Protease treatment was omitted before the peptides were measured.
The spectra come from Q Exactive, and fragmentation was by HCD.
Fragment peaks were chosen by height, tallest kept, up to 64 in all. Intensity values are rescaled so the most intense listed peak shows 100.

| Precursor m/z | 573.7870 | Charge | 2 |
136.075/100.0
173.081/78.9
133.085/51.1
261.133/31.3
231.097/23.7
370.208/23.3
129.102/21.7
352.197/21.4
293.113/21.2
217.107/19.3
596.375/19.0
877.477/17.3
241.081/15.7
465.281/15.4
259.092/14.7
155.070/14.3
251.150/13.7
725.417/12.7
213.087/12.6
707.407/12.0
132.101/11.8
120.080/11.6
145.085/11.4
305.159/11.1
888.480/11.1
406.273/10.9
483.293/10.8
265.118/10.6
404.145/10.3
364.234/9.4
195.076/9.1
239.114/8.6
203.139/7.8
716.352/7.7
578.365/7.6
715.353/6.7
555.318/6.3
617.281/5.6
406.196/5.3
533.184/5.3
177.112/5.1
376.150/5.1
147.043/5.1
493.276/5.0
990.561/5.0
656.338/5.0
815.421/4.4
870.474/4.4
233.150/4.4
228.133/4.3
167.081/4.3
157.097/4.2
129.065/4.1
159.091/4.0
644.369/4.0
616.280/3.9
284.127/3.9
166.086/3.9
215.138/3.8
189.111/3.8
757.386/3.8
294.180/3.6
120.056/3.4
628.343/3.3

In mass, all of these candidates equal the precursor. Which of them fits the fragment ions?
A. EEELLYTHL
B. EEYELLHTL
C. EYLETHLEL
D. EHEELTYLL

Option: B; peptide: EEYELLHTL. Matching b and y ions: 4 for A, 8 for B, 3 for C and 1 for D.

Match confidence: 0.99
Identified fragments: 132.101 (y1), 136.075 (Y immonium), 215.138 (y2-H2O), 231.097 (a2), 233.150 (y2), 241.081 (b2-H2O), 259.092 (b2), 352.197 (y3-H2O), 364.234 (internal LLH), 370.208 (y3), 404.145 (b3-H2O), 406.196 (internal YEL), 465.281 (y4-H2O), 483.293 (y4), 493.276 (internal ELLH), 533.184 (b4-H2O), 578.365 (y5-H2O), 596.375 (y5), 707.407 (y6-H2O), 725.417 (y6), 870.474 (y7-H2O), 888.480 (y7)